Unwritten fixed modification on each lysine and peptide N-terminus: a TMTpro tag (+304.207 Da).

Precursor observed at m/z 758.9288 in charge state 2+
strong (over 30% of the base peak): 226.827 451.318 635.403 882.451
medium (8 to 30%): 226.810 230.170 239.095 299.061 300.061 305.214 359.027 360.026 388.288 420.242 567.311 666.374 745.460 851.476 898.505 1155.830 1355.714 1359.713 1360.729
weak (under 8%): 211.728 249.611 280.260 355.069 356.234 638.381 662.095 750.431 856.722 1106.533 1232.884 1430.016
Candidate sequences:
#1 DFVTDPSK, probability 99%
Molecular formula: C56[13C]14H111N11[15N]4O21
Monoisotopic mass: 1515.8430 Da
Mass error: +0.0 ppm
Protein match: Serine protease, subtilase family (Bd1444, Q6MN19)
Location: 905-912
Order not shown by the fragments: P6-S7
Assignments: y3 635.403, b5 882.451, y1 451.318, b1 420.242, b3 666.374, b2 567.311, whole tag 305.214, y5 851.476, y4 750.431, a3 638.381

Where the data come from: The specimen is from Bdellovibrio bacteriovorus HD100. Sample details: strain: HD100 and K-12 MG1655; material: cell pellet; genotype: wild type; medium: Ca/HEPES buffer. The protease here was trypsin. The instrument used was Orbitrap Fusion Lumos.